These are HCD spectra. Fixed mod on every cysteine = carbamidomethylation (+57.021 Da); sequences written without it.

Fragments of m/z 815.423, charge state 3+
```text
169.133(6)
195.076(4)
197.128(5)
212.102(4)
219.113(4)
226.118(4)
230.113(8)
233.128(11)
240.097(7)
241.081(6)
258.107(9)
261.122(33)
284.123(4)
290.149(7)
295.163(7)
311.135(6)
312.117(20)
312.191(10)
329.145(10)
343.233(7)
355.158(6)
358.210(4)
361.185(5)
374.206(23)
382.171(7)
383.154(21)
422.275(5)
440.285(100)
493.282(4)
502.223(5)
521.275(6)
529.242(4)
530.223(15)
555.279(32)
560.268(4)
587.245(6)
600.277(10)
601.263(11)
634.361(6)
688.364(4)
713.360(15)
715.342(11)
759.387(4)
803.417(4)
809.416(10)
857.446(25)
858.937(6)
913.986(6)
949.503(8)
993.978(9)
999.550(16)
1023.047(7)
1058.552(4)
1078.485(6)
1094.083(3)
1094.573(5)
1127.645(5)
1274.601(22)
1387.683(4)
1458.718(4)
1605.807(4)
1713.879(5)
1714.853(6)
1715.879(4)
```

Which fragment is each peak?
169.133 (int(PV-28)) | 197.128 (int(PV)) | 219.113 (int(AF)) | 230.113 (a2) | 240.097 (b2-18) | 241.081 (b2-17) | 258.107 (b2) | 290.149 (int(AAF)) | 311.135 (b3-18) | 312.117 (b3-17) | 329.145 (b3) | 343.233 (y3) | 361.185 (int(AAFA)) | 382.171 (b4-18) | 383.154 (b4-17) | 422.275 (y4-18) | 440.285 (y4) | 529.242 (b5-18) | 530.223 (b5-17) | 560.268 (int(PVFTD)) | 587.245 (int(PVSGMD)) | 600.277 (b6-18) | 601.263 (b6-17) | 713.360 (b7-18) | 759.387 (y14^2) | 803.417 (y7) | 809.416 (parent-18^3) | 857.446 (y16^2) | 913.986 (y17^2) | 949.503 (y18^2) | 993.978 (b19-18^2) | 999.550 (y9) | 1023.047 (y19^2) | 1058.552 (y20^2) | 1094.083 (y21^2) | 1127.645 (y10) | 1713.879 (y16)

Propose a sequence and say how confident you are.
QEAAFALPVSGMDKPVFTDPPVK, probability 99%

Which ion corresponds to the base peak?
The ion at m/z 440.285 is y4, corresponding to the last 4 residues (PPVK), charge 1+.